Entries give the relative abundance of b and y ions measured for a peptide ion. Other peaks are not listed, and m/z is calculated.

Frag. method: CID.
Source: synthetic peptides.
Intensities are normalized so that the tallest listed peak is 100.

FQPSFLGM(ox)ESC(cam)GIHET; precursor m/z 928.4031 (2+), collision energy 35
276.134 1 b2
373.187 1 b3
386.167 2 y3
460.219 1 b4
499.251 1 y4
540.210 1 y9^2
556.273 2 y5
568.721 1 y10^2
607.287 1 b5
625.263 1 y11^2
698.797 1 y12^2
716.303 2 y6
720.372 3 b6
742.313 1 y13^2
777.393 1 b7
790.840 100 y14^2
803.335 3 y7
804.353 2 b14^2
854.869 1 y15^2
868.874 4 b15^2
932.378 1 y8
1053.471 1 b9
1079.413 1 y9
1136.435 9 y10
1140.503 1 b10
1249.519 4 y11
1300.534 1 b11
1357.555 1 b12
1396.587 2 y12
1470.639 3 b13
1483.619 1 y13
1580.672 11 y14
1607.698 1 b14

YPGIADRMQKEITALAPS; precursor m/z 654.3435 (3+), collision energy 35
203.103 15 y2
261.123 1 b2
274.140 2 y3
318.145 1 b3
387.201 1 b7^2
387.224 1 y4
431.229 1 b4
452.721 1 b8^2
458.261 1 y5
465.269 1 y9^2
502.266 1 b5
516.750 1 b9^2
529.298 1 y10^2
559.309 1 y6
580.798 2 b10^2
594.818 1 y11^2
617.293 1 b6
672.393 1 y7
701.861 2 b12^2
730.382 1 y13^2
752.385 1 b13^2
765.901 4 y14^2
773.394 1 b7
787.903 5 b14^2
801.435 1 y8
822.443 1 y15^2
844.445 25 b15^2
850.954 6 y16^2
879.964 100 b16^2
899.480 1 y17^2
904.435 1 b8
928.490 1 b17^2
929.530 1 y9
1032.493 3 b9
1057.589 1 y10
1160.588 1 b10
1289.631 1 b11
1344.730 1 y12
1402.715 1 b12
1503.762 1 b13

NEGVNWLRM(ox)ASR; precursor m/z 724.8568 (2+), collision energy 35
244.093 13 b2
262.151 6 y2
301.114 12 b3
333.188 10 y3
375.208 7 y6^2
400.183 7 b4
468.248 5 y7^2
480.223 11 y4
485.249 7 b8^2
514.226 7 b5
525.269 11 y8^2
594.285 19 b10^2
603.314 100 y10^2
636.325 14 y5
667.835 9 y11^2
700.305 21 b6
749.409 2 y6
813.389 5 b7
935.488 4 y7
969.490 19 b8
1049.531 2 y8
1116.526 2 b9
1148.599 2 y9
1187.563 6 b10
1205.621 6 y10
1274.595 18 b11